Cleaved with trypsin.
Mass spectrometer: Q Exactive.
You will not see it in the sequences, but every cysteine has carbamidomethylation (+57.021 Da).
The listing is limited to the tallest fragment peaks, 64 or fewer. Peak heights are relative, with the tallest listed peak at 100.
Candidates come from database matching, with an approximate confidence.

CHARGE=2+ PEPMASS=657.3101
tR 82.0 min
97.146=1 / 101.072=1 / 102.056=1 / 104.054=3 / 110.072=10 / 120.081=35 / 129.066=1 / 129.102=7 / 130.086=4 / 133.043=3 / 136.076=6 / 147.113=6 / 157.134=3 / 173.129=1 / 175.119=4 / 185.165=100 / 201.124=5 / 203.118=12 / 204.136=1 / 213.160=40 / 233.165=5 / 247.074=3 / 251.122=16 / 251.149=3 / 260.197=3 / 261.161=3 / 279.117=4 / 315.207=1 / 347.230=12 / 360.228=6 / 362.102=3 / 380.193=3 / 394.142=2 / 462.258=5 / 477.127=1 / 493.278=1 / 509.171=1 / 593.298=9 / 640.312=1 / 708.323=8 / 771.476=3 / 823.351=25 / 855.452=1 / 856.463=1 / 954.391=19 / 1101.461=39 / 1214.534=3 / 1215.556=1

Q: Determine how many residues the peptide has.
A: It contains 11 residues.

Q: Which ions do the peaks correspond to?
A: 104.054 is imm. M, 120.081 is imm. F, 129.102 is y1-H2O, 130.086 is y1-NH3, 147.113 is y1, 173.129 is int. SL-CO, 185.165 is a2, 201.124 is int. SL, 213.160 is b2, 233.165 is int. IF-CO, 247.074 is int. MD, 251.122 is int. FM-CO, 260.197 is y2, 261.161 is int. IF, 279.117 is int. FM, 347.230 is y3, 360.228 is b3, 362.102 is int. MDD, 394.142 is int. FMD, 462.258 is y4, 477.127 is int. DDMD, 509.171 is int. FMDD, 593.298 is y5, 708.323 is y6, 823.351 is y7, 954.391 is y8, 1101.461 is y9, 1214.534 is y10

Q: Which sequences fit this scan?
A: VIFMDDMDSLK
How sure: 0.99
Alternatives: -